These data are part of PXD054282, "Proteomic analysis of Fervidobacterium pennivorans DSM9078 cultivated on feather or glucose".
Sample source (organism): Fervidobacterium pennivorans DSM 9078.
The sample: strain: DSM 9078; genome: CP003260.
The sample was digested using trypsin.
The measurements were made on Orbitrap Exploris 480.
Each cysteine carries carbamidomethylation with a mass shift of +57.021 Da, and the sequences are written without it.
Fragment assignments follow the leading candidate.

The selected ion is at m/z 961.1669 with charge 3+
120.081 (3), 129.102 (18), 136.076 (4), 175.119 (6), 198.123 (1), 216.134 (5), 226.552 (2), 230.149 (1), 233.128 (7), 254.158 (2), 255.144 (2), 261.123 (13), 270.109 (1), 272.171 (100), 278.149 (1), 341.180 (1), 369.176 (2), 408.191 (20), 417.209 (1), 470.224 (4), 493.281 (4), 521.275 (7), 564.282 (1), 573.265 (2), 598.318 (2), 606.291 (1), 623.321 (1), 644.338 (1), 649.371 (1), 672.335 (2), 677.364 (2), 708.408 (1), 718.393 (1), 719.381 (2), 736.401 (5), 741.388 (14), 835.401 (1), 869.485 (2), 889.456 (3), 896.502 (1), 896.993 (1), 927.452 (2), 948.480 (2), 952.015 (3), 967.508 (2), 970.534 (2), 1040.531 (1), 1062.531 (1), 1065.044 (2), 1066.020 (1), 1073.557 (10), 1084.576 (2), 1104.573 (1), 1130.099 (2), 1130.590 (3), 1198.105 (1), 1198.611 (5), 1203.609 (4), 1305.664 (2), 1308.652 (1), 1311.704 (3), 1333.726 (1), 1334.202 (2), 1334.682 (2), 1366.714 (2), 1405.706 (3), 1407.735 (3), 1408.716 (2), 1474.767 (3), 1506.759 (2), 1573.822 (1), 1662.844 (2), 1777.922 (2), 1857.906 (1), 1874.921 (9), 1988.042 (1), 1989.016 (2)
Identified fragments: 120.081 = F immonium | 136.076 = Y immonium | 175.119 = y1 | 198.123 = b2-H2O | 216.134 = b2 | 230.149 = internal TK | 233.128 = internal PY-CO | 254.158 = y2-H2O | 255.144 = y2-NH3 | 261.123 = internal PY | 270.109 = internal PDG | 272.171 = y2 | 369.176 = internal PDGV | 408.191 = internal PYF | 470.224 = internal PGLSD | 521.275 = internal PYFL | 573.265 = internal PDGVGF | 606.291 = b5-NH3 | 623.321 = b5 | 644.338 = y6 | 708.408 = a6 | 718.393 = b6-H2O | 719.381 = b6-NH3 | 736.401 = b6 | 741.388 = y7 | 869.485 = y8 | 889.456 = y16++ | 948.480 = b8 | 967.508 = y18++ | 970.534 = y9 | 1062.531 = b19-NH3++ | 1065.044 = y20-NH3++ | 1073.557 = y20++ | 1084.576 = y10 | 1104.573 = b10 | 1130.099 = y21++ | 1198.611 = y11 | 1203.609 = y22++ | 1305.664 = b24++ | 1308.652 = b12 | 1311.704 = y12 | 1407.735 = b13 | 1474.767 = y13 | 1573.822 = y14 | 1777.922 = y16
Candidate peptides: {"SKPYFLPDGVGFVYLNNTKPGLSDPR": 0.99}
Modifications: none | Calculated monoisotopic mass: 2880.4810 Da | Intensity explained: 77% | Backbone bonds with an ion: 17 of 25 | Protein match: ABC-type dipeptide transport system, periplasmic component (Ferpe_0409, H9UAK6) | Position in protein: 276-301 | Order not shown by the fragments: S1-K2, P3-Y4, P7-D8, G9-V10, G11-F12, G21-D24